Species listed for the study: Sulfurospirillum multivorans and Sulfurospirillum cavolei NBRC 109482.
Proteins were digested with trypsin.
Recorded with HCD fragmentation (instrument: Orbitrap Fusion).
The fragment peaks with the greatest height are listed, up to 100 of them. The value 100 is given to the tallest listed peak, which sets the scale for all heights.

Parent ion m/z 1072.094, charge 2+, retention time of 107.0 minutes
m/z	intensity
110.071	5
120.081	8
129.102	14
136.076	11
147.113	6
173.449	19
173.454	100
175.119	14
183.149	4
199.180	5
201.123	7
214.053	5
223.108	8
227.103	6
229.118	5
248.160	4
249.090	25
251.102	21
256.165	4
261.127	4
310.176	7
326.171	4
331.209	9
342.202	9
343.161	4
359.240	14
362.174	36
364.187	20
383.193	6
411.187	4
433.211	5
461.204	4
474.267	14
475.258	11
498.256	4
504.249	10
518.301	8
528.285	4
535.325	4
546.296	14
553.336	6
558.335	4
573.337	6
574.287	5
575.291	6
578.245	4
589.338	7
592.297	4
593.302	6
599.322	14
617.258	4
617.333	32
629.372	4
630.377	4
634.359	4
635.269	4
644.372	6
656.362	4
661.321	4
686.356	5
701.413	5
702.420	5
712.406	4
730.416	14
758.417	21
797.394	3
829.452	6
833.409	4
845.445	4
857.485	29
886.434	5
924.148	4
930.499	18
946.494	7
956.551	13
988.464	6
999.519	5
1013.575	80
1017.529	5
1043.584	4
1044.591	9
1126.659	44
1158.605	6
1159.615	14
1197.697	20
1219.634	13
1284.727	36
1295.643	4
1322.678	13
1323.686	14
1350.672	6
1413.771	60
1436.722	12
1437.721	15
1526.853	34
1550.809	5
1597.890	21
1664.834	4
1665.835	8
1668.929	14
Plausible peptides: {"TM[Oxidation]LLAAIESALGVVNAVDIAR": "99%"}
Modifications: oxidation on M2
Intensity explained: 54%
Bond coverage: 18 of 20
Observed mass: 2142.173 Da
Peak annotations:
175.119 y1
201.123 internal DI-CO
229.118 internal DI
249.090 b2
256.165 internal LAA
261.127 internal M[Oxidation]L
359.240 y3
362.174 b3
474.267 y4
475.258 b4
518.301 a5
528.285 b5-H2O
546.296 b5
553.336 b6-CH4SO
573.337 y5
589.338 a6
599.322 b6-H2O
617.333 b6
634.359 y13-NH3^2
644.372 y6
702.420 a7
712.406 b7-H2O
730.416 b7
758.417 y7
857.485 y8
946.494 b9
956.551 y9
999.519 b10-H2O
1013.575 y10
1017.529 b10
1126.659 y11
1197.697 y12
1284.727 y13
1413.771 y14
1526.853 y15
1597.890 y16
1668.929 y17
Probably mixed in: SYLIDLNYDITEAANIGVR (2+), giving b2 251.102, y3 331.209, b3 364.187, y5 558.335, b5 592.297, y6 629.372, y8 829.452, y9 930.499, y10 1043.584, y11 1158.605